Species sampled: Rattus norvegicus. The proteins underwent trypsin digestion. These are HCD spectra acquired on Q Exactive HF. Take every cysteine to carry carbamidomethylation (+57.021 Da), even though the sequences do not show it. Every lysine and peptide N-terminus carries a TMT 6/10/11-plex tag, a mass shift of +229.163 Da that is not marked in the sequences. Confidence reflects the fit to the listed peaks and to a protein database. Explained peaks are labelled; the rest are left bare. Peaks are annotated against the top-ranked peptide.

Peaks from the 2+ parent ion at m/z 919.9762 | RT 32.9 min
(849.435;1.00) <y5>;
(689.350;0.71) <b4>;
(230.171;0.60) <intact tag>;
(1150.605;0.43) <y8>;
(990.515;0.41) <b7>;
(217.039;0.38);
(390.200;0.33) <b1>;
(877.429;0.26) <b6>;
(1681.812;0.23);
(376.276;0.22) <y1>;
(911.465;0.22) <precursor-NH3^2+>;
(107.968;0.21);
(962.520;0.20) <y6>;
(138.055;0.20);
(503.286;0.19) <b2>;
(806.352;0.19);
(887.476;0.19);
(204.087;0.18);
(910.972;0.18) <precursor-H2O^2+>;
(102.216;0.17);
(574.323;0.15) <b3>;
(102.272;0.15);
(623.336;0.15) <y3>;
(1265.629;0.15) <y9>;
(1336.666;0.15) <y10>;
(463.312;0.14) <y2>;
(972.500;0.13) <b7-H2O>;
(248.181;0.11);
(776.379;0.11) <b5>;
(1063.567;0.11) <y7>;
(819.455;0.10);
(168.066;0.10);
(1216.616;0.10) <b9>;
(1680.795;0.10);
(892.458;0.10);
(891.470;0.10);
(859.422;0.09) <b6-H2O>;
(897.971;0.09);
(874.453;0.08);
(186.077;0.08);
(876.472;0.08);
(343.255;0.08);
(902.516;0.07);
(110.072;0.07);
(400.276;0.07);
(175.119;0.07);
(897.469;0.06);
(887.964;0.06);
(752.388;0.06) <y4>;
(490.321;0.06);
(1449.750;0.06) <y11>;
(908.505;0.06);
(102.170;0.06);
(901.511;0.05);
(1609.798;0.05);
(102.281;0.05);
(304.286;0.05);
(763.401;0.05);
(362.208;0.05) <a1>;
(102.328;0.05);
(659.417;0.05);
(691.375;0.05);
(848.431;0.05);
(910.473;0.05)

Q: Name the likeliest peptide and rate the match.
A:
* CLADSTLPECSK | 0.99